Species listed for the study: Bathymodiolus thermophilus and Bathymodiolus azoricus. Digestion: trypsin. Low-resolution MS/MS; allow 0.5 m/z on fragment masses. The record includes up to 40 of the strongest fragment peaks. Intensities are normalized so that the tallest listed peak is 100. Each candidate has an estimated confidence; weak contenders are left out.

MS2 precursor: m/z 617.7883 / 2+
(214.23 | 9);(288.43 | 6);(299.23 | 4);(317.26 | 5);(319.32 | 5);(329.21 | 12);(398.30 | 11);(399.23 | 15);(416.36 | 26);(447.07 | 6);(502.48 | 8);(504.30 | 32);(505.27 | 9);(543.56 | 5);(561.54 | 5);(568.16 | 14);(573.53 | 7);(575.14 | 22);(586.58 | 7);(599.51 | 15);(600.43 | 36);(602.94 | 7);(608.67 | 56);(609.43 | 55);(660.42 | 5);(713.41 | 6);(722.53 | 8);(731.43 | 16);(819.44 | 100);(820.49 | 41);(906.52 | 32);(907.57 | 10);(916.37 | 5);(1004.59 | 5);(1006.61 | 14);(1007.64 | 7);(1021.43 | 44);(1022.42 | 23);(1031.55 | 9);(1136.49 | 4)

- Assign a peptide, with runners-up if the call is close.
  1. VNDSPFAGQDGK 99%

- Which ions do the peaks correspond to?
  {"214.23": "b2", "288.43": "y6++", "319.32": "y3", "329.21": "b3", "398.30": "b4-H2O", "399.23": "b4-NH3", "416.36": "b4", "502.48": "y10-H2O++", "504.30": "y5", "505.27": "y5 iso1", "568.16": "y11++", "608.67": "p-H2O++", "660.42": "b6", "713.41": "b7-H2O", "722.53": "y7", "731.43": "b7", "819.44": "y8", "820.49": "y8 iso1", "906.52": "y9", "907.57": "y9 iso1", "916.37": "b9", "1004.59": "y10-NH3", "1021.43": "y10", "1022.42": "y10 iso1", "1031.55": "b10"}

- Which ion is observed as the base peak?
  m/z 819.44 is labelled y8, which refers to the last 8 residues (PFAGQDGK), charge 1+.